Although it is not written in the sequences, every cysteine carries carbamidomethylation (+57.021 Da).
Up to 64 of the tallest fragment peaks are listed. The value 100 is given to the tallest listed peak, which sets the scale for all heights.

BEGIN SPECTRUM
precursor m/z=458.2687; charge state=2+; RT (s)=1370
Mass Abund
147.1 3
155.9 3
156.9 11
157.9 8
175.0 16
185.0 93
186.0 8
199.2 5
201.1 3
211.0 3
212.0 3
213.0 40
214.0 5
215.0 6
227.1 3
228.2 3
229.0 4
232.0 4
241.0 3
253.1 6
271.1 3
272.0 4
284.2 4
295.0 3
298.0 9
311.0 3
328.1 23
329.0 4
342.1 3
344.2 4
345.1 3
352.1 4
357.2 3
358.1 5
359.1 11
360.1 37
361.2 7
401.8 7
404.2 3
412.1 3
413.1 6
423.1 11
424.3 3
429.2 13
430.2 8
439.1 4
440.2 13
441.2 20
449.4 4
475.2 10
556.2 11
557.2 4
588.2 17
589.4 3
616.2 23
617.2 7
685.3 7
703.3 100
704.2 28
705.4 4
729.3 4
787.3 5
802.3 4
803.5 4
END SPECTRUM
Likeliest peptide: IVDLDRGK
P(correct): 0.99
Modifications: none
Error: +4.7 ppm
Intensity explained: 62%
Source protein: ATP-binding protein Uup (uup, P43672)
Residues: 223-230
Species: Escherichia coli
Fragment ions: 703.3 is y6, 185.0 is a2, 213.0 is b2, 360.1 is y3, 704.2 is y6 iso1, 328.1 is b3, 441.2 is b4, 588.2 is y5, 423.1 is b4-H2O, 556.2 is b5, 475.2 is y4, 685.3 is y6-H2O, 361.2 is y3 iso1, 413.1 is a4, 802.3 is y7, 557.2 is b5 iso1, 342.1 is y3-H2O, 424.3 is b4-H2O iso1, 147.1 is y1

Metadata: Derived from Escherichia coli. Experimental condition: material: cells. The protease here was trypsin. The spectra come from LTQ Orbitrap Elite, and fragmentation was by CID. Fragment masses are of low resolution, good to about 0.5 m/z.